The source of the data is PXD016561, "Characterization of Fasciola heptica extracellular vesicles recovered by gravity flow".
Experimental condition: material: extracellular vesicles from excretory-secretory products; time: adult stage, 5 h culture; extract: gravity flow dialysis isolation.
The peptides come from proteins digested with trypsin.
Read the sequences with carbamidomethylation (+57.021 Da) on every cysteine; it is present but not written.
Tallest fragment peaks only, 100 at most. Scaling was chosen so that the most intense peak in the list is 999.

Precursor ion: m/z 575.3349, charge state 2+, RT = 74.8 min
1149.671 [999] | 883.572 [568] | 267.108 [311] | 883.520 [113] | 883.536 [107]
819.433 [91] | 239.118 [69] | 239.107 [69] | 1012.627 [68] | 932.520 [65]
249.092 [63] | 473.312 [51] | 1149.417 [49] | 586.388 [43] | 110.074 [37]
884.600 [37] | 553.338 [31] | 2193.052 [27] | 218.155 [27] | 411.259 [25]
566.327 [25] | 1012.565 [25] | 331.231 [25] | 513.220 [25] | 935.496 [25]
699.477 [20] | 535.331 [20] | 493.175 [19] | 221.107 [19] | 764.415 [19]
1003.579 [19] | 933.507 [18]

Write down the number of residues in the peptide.
Length: 11 residues.

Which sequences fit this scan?
HEPSLIAALAK 0.99

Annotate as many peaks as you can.
110.074 is Imm-H | 239.118 is a2 | 267.108 is b2 | 331.231 is y3 | 411.259 is PSLI internal | 473.312 is y5 | 553.338 is PSLIAA internal | 566.327 is precursor-H2O^2+ | 586.388 is y6 | 699.477 is y7 | 819.433 is b8 | 883.572 is y9 | 932.520 is b9

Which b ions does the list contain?
b2, b8 and b9.

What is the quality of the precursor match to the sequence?
The error is -0.1 ppm, given a calculated m/z of 575.3350.

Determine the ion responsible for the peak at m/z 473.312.
The peak at m/z 473.312 comes from y5, that is, the last 5 residues (AALAK), charge 1+.

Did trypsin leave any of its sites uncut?
There are none.